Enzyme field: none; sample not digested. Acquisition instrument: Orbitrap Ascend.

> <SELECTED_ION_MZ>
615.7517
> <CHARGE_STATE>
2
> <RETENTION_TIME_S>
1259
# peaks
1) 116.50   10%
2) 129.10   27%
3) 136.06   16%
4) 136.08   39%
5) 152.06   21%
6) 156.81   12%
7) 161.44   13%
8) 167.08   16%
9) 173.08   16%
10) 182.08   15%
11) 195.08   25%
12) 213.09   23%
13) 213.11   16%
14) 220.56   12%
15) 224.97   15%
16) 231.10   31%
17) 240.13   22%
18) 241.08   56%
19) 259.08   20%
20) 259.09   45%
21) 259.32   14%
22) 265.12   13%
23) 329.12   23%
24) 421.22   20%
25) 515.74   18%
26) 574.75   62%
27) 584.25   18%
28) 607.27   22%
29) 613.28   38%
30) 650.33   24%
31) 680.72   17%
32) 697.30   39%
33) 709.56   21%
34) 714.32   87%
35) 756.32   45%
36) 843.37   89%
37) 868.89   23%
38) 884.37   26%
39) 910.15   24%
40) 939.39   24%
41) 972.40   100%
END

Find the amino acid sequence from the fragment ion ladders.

Converting the precursor at m/z 615.7517 (2+) to neutral mass gives 1229.489 Da.

Beginning at water plus a proton (19.018), read the y ions from the C-terminus:
y1 182.08: +163.06 = Y
y2 329.12: +147.04 = M(+15.99)
y4 613.28: +284.16 = possibly Q + R
y5 714.32: +101.04 = T
y6 843.37: +129.05 = E
y7 972.40: +129.03 = E
Mass difference, last y ion to MH+: 258.10 = maybe E + E

What the steps support is [gap 258.10]EET[gap 284.16]M[+15.9949]Y; they leave the rest open.

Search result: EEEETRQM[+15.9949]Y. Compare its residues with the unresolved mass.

258.10: EE, 258.085 by calculation
284.16: RQ, 284.160 by calculation
The peptide's calculated mass is 1229.487 Da.

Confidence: near certain, 99%
Annotated peaks: y7 (972.40), y6 (843.37), y5 (714.32), b2-H2O (241.08), b6-H2O (756.32), b2 (259.09), y5-NH3 (697.30), imm. Y (136.08), y4 (613.28), a2 (231.10), b7-H2O (884.37), y5-CH4SO (650.33), y2 (329.12), y1 (182.08), y2-CH4SO (265.12)